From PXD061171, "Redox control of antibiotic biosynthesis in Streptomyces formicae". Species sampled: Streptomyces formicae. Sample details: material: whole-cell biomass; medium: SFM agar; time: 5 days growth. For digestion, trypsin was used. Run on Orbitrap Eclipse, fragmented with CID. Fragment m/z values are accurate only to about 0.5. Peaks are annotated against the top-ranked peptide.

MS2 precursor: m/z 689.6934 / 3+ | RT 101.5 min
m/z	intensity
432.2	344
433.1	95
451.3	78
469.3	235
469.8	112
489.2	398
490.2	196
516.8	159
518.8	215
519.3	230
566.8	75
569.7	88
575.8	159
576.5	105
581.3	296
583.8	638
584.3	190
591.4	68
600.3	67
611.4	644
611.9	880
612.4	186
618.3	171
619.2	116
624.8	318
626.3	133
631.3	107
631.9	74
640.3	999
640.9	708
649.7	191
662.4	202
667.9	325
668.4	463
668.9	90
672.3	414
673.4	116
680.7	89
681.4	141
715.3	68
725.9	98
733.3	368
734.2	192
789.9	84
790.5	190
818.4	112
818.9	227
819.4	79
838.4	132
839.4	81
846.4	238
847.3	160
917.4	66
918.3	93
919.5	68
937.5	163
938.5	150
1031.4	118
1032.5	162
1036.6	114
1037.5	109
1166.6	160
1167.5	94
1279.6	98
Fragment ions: 432.2 (y3); 489.2 (y4); 618.3 (y5); 733.3 (y6); 846.4 (y7); 917.4 (y8); 1031.4 (y9); 838.4 (b4); 937.5 (b5); 1036.6 (b6); 575.8 (b7 2+); 611.4 (b8 2+); 668.4 (b9 2+); 789.9 (b11 2+); 818.9 (b12 2+); 600.3 (y5-H2O); 715.3 (y6-H2O); 566.8 (b7-H2O 2+); 433.1 (y3 13C); 734.2 (y6 13C); 839.4 (b4 13C); 847.3 (y7 13C)
Match: [TMTpro]-WTVFVVNALDEGPC[Carbamidomethyl]R - 90%
Monoisotopic mass: 2066.0580 Da | Precursor mass error: +0.2 ppm | Share of listed intensity explained: 33% | Bonds covered: 9 of 14 | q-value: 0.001 | Protein match: Transcriptional regulator, HxlR family (KY5_7703, A0A291QLY7) | Protein positions: 25-39 | Observed mass: 2066.058 Da | Stretches of unproven order: W1-F4, P13-R15